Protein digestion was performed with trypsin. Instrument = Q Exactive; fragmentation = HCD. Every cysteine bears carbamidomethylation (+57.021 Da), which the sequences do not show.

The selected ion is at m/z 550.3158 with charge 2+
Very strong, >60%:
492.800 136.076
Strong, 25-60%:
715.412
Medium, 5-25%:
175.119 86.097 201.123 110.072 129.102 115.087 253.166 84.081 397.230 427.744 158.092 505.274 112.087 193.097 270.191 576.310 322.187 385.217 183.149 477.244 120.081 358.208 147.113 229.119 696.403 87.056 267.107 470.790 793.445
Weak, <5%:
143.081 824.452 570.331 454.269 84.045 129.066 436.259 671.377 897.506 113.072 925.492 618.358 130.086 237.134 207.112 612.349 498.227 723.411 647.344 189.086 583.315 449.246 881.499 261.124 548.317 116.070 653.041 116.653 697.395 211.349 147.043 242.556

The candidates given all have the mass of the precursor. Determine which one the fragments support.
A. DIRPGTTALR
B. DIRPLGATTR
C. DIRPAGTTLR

Candidate B.

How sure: near certain
Marked peaks:
175.119: y1
505.274: y5
618.358: y6
715.412: y7
358.208: y7^2
436.259: y8^2
492.800: y9^2
229.119: b2
385.217: b3
723.411: b7
824.452: b8
158.092: y1-NH3
697.395: y7-H2O
427.744: y8-NH3^2
201.123: a2
129.066: internal-GA
270.191: internal-IR
86.097: imm L/I
112.087: imm R-NH3